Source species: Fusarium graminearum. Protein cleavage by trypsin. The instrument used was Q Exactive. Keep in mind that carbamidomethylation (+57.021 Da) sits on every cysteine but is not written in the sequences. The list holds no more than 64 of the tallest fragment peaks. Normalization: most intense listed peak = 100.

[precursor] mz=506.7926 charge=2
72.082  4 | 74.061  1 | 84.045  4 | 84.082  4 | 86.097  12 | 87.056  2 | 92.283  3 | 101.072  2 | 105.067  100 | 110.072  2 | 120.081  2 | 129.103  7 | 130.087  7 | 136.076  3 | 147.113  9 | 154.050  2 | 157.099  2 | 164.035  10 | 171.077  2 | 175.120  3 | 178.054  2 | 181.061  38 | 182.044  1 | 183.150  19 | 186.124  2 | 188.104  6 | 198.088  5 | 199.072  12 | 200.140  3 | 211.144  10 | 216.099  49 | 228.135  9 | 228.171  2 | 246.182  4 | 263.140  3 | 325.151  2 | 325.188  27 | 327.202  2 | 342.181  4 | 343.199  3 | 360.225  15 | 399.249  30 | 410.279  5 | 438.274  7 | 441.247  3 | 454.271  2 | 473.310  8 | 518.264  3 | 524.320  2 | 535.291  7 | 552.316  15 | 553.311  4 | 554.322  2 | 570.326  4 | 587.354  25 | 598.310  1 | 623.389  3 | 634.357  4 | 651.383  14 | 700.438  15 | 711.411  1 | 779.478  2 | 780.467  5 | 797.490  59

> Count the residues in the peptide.
Residue count: 9.

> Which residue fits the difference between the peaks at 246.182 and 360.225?
Here the gap is 114.043, a match for asparagine (N) with its residue mass of 114.043.

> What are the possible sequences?
SQPLNLNVK (prob. 99%)

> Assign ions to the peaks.
147.11 y1 +K
246.18 y2 +V
360.23 y3 +N
473.31 y4 +L
587.35 y5 +N
700.44 y6 +L
797.49 y7 +P
399.25 y7²⁺
216.10 b2 +SQ
129.10 y1-H2O
130.09 y1-NH3
228.17 y2-H2O
343.20 y3-NH3
570.33 y5-NH3
780.47 y7-NH3
198.09 b2-H2O
199.07 b2-NH3
188.10 a2
183.15 PL-CO internal
200.14 LN-CO internal
211.14 PL internal
228.14 LN internal
325.19 PLN internal
327.20 LNV internal
342.18 NLN internal
438.27 PLNL internal
441.25 NLNV internal
552.32 PLNLN internal
651.38 PLNLNV internal
72.08 Imm-V
84.05 Imm-Q-NH3
84.08 Imm-K-NH3
86.10 Imm-L/I
87.06 Imm-N
101.07 Imm-Q

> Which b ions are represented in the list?
b2.

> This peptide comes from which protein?
Aldose 1-epimerase (FUG_LOCUS356021, A0A4E9DID4, Gibberella zeae), residues 249 to 257 (shared; other genes: 1).

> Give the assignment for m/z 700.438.
The peak at m/z 700.438 comes from y6, that is, the last 6 residues (LNLNVK), charge 1+.

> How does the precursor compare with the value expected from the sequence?
The calculated value is m/z 506.7929, and the resulting error is -0.6 ppm.